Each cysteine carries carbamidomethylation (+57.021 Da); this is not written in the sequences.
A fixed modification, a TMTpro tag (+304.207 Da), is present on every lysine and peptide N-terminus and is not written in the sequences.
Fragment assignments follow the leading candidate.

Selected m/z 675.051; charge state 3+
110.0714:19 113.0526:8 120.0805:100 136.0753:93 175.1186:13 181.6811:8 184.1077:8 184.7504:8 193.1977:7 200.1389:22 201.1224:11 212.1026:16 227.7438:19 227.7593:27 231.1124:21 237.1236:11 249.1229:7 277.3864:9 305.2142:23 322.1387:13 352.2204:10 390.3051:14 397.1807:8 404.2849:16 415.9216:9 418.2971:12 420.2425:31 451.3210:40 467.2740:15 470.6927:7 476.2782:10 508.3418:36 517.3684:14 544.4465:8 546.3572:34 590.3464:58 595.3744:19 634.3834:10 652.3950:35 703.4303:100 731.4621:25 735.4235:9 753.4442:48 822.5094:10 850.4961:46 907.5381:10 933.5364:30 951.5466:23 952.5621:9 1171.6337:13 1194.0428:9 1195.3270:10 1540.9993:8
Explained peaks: 451.32 [y1 +K] | 508.34 [y2 +G] | 595.37 [y3 +S] | 652.40 [y4 +G] | 753.44 [y5 +T] | 420.24 [b1 +N[+0.9840]] | 590.35 [b3 +GL] | 703.43 [b4 +L] | 850.50 [b5 +F] | 951.55 [b6 +T] | 1171.63 [b8 +YG] | 634.38 [y4-H2O] | 933.54 [b6-H2O] | 822.51 [a5] | 201.12 [int(VT)] | 231.11 [int(FT-H2O)] | 249.12 [int(FT)] | 322.14 [int(TYG)] | 120.08 [immonium F] | 136.08 [immonium Y] | 305.21 [cleaved tag]
Shortlist:
* N[+0.9840]GLLFTYGVTGSGK, probability 99%
Modified residues: deamidation on N1; Chemical formula: C80[13C]14H149N17[15N]4O27; Theoretical neutral mass: 2022.1283 Da; Matched intensity: 65%; Cleavages seen: 11 of 13; Protein match: Kinesin-like protein KIF23 (KIF23, Q02241); Observed mass: 2022.131 Da; Residues whose order the peaks leave open: G2-L3, Y7-G8

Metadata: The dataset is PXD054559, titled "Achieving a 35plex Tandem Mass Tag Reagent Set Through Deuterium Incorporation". The sample was obtained from Homo sapiens. Sample conditions: material: cells. Proteolytic enzyme: trypsin. Which fragmentation method? HCD.